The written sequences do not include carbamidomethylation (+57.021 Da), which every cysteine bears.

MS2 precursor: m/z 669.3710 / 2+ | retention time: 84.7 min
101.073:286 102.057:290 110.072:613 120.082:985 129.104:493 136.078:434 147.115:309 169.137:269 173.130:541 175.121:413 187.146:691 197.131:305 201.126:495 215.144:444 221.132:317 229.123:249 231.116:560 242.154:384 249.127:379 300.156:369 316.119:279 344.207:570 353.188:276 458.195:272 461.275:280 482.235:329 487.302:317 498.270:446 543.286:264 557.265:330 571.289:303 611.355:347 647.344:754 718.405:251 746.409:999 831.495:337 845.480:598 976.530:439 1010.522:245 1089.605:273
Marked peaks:
- 102.057: imm E
- 120.082: imm F
- 129.104: y_1-H2O
- 147.115: y_1
- 221.132: a_2
- 231.116: b_2-H2O
- 249.127: b_2
- 461.275: y_5
- 647.344: y_7
- 746.409: y_8
- 845.480: y_9
- 976.530: y_10
- 1089.605: y_11
Proposed peptide: FTLMVVGESGLGK (almost certain)
PTMs: none; Calculated monoisotopic mass: 1336.7061 Da; Mass error: +16.0 ppm; Intensity explained: 40%; Bonds covered: 7 of 12; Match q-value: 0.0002; Observed mass: 1336.727 Da

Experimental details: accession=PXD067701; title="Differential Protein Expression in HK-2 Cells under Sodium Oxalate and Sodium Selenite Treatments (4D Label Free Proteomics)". The sample was obtained from Homo sapiens. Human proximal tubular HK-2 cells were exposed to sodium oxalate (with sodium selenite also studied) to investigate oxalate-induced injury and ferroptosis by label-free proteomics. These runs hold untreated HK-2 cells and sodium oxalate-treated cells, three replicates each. Conditions of this sample: strain: HK-2; material: cells. Protein digestion was performed with trypsin. Tandem mass spectra were obtained on Q Exactive by means of HCD fragmentation.